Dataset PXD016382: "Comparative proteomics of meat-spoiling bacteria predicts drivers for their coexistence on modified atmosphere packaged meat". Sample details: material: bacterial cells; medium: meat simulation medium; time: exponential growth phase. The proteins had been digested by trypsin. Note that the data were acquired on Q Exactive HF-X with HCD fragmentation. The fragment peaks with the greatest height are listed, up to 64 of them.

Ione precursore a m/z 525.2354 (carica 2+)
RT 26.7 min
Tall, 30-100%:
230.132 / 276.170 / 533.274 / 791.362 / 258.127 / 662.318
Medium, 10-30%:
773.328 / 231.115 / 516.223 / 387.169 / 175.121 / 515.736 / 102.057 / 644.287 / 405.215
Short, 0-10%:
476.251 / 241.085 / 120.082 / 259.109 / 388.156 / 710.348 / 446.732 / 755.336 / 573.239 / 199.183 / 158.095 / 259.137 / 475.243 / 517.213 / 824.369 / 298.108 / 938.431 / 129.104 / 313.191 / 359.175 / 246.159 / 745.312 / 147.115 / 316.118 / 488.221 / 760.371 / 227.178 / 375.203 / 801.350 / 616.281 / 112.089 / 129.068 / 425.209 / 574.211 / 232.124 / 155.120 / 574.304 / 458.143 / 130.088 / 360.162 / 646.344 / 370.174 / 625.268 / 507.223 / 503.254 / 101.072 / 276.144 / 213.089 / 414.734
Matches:
  (pyro)-QFEEGAETR (almost certain, 99%)
Mods: cyclisation to pyroglutamate on the N-terminus
Calculated monoisotopic mass: 1048.4462 Da
Precursor mass error: +9.6 ppm
Cleavages seen: 8 of 8
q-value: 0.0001
Stretches of unproven order: none
Peak assignments: 101.07: immonium Q, 102.06: immonium E, 112.09: immonium R-NH3, 120.08: immonium F, 129.07: GA internal, 158.10: y1-NH3, 175.12: y1, 231.12: a2, 259.11: b2, 276.17: y2, 298.11: EEG-H2O internal, 316.12: EEG internal, 360.16: a3, 388.16: b3, 405.22: y3, 476.25: y4, 533.27: y5, 662.32: y6, 791.36: y7, 938.43: y8